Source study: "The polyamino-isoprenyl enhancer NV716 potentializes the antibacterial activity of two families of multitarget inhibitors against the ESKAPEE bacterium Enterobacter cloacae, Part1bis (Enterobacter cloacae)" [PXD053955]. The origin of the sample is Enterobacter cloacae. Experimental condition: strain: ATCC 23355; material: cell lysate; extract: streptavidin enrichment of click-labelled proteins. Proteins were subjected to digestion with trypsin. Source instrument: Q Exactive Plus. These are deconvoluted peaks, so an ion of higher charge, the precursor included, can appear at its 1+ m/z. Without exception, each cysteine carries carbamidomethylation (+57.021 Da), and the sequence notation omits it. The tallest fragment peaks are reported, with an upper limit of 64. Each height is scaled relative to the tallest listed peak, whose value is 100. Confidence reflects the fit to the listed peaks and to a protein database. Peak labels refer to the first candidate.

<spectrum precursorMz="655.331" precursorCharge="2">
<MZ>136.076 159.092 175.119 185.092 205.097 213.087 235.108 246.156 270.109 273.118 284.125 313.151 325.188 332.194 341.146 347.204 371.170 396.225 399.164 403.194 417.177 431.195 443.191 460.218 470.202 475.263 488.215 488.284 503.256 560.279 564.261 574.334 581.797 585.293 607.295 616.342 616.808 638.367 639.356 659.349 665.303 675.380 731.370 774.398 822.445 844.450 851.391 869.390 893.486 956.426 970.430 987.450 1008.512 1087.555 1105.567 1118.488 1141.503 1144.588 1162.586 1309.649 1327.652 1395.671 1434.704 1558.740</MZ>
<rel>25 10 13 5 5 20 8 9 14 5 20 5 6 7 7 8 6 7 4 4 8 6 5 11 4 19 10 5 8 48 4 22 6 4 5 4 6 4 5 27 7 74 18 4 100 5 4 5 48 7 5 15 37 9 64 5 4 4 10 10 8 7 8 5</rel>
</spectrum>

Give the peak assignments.
| m/z | ion |
|---|---|
| 175.12 | y1 +R |
| 347.20 | y3 +AT |
| 475.26 | y4 +Q |
| 574.33 | y5 +V |
| 675.38 | y6 +T |
| 822.45 | y7 +F |
| 893.49 | y8 +A |
| 1008.51 | y9 +D |
| 1105.57 | y10 +P |
| 1162.59 | y11 +G |
| 581.80 | y11^2 |
| 205.10 | b2 +FG |
| 417.18 | b4 +PD |
| 488.22 | b5 +A |
| 1087.56 | y10-H2O |
| 399.16 | b4-H2O |
| 470.20 | b5-H2O |
| 460.22 | a5 |
| 1309.65 | p |
| 185.09 | internal-PD-CO |
| 213.09 | internal-PD |
| 270.11 | internal-GPD |
| 284.13 | internal-PDA |
| 341.15 | internal-GPDA |
| 431.20 | internal-PDAF |

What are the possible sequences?
FGPDAFTVQATR, 0.99

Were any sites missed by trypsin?
Missed cleavages: none.

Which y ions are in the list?
y1, y3, y4, y5, y6, y7, y8, y9, y10 and y11.

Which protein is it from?
NADH-quinone oxidoreductase subunit C/D (nuoC, A0A427KSL8), residues 33 to 44; the same sequence is also encoded elsewhere (other genes: 1).